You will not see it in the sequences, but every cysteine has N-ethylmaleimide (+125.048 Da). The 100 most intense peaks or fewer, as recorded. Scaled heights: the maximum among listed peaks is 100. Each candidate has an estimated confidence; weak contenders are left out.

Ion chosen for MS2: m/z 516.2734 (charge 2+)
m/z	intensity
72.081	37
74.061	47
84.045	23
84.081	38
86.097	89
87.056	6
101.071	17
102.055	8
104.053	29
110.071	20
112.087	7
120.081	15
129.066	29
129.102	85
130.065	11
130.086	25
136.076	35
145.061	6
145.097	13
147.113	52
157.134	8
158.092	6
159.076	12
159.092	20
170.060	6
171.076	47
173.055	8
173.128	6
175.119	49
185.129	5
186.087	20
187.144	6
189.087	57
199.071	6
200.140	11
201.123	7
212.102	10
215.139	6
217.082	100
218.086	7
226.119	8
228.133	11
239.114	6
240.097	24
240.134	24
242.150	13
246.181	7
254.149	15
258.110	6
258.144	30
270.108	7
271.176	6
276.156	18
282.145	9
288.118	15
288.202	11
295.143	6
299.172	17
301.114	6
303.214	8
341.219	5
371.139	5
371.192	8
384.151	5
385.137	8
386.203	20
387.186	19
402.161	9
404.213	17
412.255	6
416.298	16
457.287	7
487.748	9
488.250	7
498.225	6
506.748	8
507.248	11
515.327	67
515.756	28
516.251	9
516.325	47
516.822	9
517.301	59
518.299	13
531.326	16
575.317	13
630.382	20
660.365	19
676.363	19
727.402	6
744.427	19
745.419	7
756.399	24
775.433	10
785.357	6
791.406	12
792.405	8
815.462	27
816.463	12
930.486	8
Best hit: TDANILQEK
Estimated confidence: 99%
Mods: none; Molecular formula: C43H74N12O17; Calculated mass: 1030.5295 Da; Error: +2.7 ppm; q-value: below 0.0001; Source protein: Dystrophin (Dmd, P11530); Protein positions: 2177-2185; Protein's organism: Rattus norvegicus
Annotated peaks:
| m/z | ion |
|---|---|
| 74.061 | a1 |
| 84.045 | imm E-H2O |
| 84.081 | imm K-NH3 |
| 86.097 | imm L/I |
| 87.056 | imm N |
| 101.071 | imm Q |
| 102.055 | imm E |
| 129.102 | y1-H2O |
| 130.086 | y1-NH3 |
| 147.113 | y1 |
| 189.087 | a2 |
| 199.071 | b2-H2O |
| 217.082 | b2 |
| 218.086 | b2 iso1 |
| 258.144 | y2-H2O |
| 270.108 | b3-H2O |
| 276.156 | y2 |
| 288.118 | b3 |
| 299.172 | int. ANI |
| 301.114 | int. DAN |
| 341.219 | int. NIL |
| 371.192 | int. LQE |
| 384.151 | b4-H2O |
| 385.137 | b4-NH3 |
| 386.203 | y3-H2O |
| 387.186 | y3-NH3 |
| 402.161 | b4 |
| 404.213 | y3 |
| 412.255 | int. ANIL |
| 498.225 | b5-NH3 |
| 630.382 | y5 |
| 727.402 | y6-NH3 |
| 744.427 | y6 |
| 815.462 | y7 |
| 816.463 | y7 iso1 |
| 930.486 | y8 |

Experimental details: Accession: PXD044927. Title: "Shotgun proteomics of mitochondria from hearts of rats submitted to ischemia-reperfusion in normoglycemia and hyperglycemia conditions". The sample derives from Rattus norvegicus. Conditions of this sample: material: cardiac mitochondria; treatment: ex vivo ischemia-reperfusion; medium: hyperglycemic Krebs-Henseleit buffer. Cleaved with trypsin. Spectra were acquired on Q Exactive HF.